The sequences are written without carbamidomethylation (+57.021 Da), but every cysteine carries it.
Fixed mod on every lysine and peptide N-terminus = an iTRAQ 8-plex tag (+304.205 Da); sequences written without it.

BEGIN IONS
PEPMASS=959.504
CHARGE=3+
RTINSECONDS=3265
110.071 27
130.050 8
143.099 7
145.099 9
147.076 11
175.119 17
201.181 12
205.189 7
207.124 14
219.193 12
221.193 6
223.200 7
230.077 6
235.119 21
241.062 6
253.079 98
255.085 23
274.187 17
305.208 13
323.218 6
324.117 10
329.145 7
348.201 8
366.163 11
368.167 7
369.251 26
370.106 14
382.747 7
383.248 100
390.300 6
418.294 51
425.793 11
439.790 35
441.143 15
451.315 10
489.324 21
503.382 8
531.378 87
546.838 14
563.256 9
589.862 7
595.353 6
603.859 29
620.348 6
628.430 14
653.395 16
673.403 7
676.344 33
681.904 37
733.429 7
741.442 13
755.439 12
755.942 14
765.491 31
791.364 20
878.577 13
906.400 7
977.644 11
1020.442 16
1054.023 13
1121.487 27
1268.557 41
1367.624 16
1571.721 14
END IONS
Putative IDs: {"LLPHIVN(deam)NVGFVFTNDDLCEVR": "95%"}
Modifications: deamidation on N7 | Molecular formula: C122[13C]7H202N33[15N]O38S | Monoisotopic mass: 2875.4845 Da | Share of listed intensity explained: 67% | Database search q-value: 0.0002 | Source protein: 60S acidic ribosomal protein P0 (C7M84_022653, A0A3R7T0I1) | Measured neutral mass: 2875.490 Da
Interpreted peaks: 110.071 (H immonium) | 175.119 (y1) | 207.124 (int. PH-CO) | 230.077 (int. N(deam)N) | 235.119 (int. PH) | 274.187 (y2) | 329.145 (int. VN(deam)N) | 348.201 (int. LPH) | 383.248 (b4++) | 390.300 (a1) | 418.294 (b1) | 439.790 (b5++) | 489.324 (b6++) | 503.382 (a2) | 531.378 (b2) | 546.838 (b7++) | 563.256 (y4) | 595.353 (b8-NH3++) | 603.859 (b8++) | 628.430 (b3) | 653.395 (b9++) | 676.344 (y5) | 681.904 (b10++) | 755.439 (b11++) | 755.942 (b11++ 13C) | 765.491 (b4) | 791.364 (y6) | 878.577 (b5) | 906.400 (y7) | 977.644 (b6) | 1020.442 (y8) | 1121.487 (y9) | 1268.557 (y10) | 1367.624 (y11) | 1571.721 (y13)

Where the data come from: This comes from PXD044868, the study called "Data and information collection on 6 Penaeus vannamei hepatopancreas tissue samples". Taxonomy: Penaeus vannamei. Sample details: material: hepatopancreas; treatment: white spot syndrome virus infection; time: 12 h post infection. Digestion enzyme: trypsin. Spectrometer: Q Exactive HF.